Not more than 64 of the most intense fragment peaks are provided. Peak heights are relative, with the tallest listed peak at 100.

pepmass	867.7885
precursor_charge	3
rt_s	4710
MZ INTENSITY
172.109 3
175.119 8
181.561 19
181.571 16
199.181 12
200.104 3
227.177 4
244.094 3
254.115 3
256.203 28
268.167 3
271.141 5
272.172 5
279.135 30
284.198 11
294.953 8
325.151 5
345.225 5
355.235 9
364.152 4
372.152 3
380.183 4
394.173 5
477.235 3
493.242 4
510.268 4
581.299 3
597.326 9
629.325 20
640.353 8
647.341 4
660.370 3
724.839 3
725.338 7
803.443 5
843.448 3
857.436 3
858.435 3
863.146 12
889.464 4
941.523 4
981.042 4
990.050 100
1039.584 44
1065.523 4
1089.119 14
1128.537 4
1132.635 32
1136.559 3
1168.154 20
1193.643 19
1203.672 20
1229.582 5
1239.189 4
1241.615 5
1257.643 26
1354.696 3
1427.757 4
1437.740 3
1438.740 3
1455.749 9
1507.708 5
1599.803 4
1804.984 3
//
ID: K[Acetyl]IAYEIELGDGIPK[Acetyl]M[Oxidation]FHVDVAR (toss-up, 40%)
Neutral mass: 2600.344 Da
Identified fragments:
175.119	y1
345.225	y3
843.448	y7
1257.643	y10
629.325	y10^2
1427.757	y12
1599.803	y14
284.198	b2
355.235	b3
647.341	b5
889.464	b7
1193.643	y10-64
597.326	y10-64^2
256.203	a2

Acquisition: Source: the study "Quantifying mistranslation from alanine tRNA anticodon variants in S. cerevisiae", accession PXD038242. This sample is of Saccharomyces cerevisiae origin. Conditions of this sample: material: cells; medium: medium lacking leucine and uracil. The proteins had been digested by trypsin. The instrument in this experiment was Orbitrap Eclipse; ions were fragmented by HCD.